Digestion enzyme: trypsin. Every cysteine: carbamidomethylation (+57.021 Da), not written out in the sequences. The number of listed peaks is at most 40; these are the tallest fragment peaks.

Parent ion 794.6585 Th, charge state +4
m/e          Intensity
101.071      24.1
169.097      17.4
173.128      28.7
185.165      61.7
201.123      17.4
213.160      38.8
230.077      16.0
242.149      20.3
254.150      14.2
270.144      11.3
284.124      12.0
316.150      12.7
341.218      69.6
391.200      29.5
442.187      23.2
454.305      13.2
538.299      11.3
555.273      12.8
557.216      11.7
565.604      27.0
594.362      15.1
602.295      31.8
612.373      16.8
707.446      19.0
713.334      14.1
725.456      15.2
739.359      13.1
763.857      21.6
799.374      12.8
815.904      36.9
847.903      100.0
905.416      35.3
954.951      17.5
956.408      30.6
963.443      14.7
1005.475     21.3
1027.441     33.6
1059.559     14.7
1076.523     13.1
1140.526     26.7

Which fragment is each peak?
{"847.903": "y16^2", "341.218": "b3", "185.165": "a2", "213.160": "b2", "815.904": "y16-CH4SO^2", "905.416": "y17^2", "1027.441": "y9", "602.295": "y5", "956.408": "y8", "391.200": "y3", "173.128": "internal-TV-CO", "565.604": "y16^3", "1140.526": "y10", "101.071": "imm. Q", "763.857": "y14^2", "1005.475": "y19^2", "242.149": "internal-IQ", "707.446": "b7-H2O", "954.951": "y18^2", "169.097": "internal-PA", "201.123": "internal-TV", "612.373": "b6", "230.077": "internal-DN", "725.456": "b7", "594.362": "b6-H2O", "963.443": "y9-CH4SO", "713.334": "y13^2", "454.305": "b4", "739.359": "y6", "1076.523": "y10-CH4SO", "555.273": "internal-PATGDI", "799.374": "y15^2", "316.150": "internal-TVD", "284.124": "internal-DPA", "538.299": "y5-CH4SO", "270.144": "internal-PAT"}

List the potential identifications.
VIQLGTLVDNLTVDPATGDILAGCHPNPM(ox)K, probability 99%